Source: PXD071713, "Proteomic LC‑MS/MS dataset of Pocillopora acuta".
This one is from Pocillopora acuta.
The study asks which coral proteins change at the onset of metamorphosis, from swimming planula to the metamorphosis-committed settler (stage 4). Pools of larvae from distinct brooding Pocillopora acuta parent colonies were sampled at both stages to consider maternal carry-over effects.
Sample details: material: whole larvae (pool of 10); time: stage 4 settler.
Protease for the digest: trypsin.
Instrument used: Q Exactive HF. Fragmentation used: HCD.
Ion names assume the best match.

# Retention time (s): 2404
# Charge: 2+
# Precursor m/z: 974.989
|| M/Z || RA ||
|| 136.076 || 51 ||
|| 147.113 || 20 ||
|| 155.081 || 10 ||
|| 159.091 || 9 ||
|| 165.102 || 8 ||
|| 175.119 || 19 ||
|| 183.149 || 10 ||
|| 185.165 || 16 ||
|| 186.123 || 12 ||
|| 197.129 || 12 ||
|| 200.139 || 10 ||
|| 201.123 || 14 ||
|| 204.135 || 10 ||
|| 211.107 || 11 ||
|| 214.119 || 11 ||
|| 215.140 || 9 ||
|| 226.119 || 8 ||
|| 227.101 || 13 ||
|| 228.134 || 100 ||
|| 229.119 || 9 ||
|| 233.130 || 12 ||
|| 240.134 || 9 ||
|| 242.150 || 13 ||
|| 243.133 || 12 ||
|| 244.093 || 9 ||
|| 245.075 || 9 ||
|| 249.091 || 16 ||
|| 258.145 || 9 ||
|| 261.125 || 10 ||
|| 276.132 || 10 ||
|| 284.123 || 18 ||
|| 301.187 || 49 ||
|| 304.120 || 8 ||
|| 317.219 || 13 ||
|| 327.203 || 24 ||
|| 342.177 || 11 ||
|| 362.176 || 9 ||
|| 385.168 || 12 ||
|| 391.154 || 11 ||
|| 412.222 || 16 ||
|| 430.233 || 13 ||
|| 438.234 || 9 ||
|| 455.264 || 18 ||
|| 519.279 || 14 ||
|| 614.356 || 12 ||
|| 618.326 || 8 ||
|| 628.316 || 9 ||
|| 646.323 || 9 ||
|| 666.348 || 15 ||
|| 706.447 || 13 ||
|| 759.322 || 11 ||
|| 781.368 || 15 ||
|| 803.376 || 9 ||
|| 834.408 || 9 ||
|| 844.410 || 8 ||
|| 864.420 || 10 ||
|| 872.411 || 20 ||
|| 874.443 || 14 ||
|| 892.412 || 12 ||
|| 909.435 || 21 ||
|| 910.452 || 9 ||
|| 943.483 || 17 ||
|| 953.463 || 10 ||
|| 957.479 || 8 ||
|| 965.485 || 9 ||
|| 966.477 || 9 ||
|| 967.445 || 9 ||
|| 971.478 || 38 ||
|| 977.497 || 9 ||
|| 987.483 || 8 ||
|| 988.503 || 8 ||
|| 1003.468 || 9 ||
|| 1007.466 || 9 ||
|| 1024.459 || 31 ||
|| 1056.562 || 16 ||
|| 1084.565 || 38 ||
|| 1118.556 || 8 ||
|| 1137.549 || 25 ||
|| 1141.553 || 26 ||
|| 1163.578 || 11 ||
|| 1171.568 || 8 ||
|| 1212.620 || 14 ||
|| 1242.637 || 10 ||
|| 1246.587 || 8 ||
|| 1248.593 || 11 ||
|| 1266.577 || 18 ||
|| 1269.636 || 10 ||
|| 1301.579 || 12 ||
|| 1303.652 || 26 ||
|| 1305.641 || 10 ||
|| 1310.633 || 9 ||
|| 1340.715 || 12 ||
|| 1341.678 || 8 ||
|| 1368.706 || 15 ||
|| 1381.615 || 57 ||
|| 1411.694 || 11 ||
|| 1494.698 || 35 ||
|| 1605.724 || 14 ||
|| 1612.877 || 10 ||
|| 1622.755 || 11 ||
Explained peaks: 147.113: y1 | 200.139: a2 | 211.107: b2-NH3 | 228.134: b2 | 317.219: y3 | 327.203: b3 | 342.177: int(NVQ) | 438.234: b4-NH3 | 455.264: b4 | 519.279: y5 | 666.348: y6 | 781.368: y7 | 803.376: y14-NH3^2 | 892.412: y8-NH3 | 909.435: y8 | 966.477: precursor-NH3^2 | 1024.459: y9 | 1137.549: y10 | 1266.577: y11 | 1381.615: y12 | 1494.698: y13 | 1605.724: y14-NH3 | 1622.755: y14
Putative peptide: INVQIDEIDQDFSDGLK (fairly confident, 90%)
Chemical formula: C84H133N21O32 | Intensity explained: 33% | Cleavages seen: 13 of 16 | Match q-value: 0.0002 | Measured neutral mass: 1947.963 Da | Residues the ladder does not order: I1-N2, S13-D14, G15-L16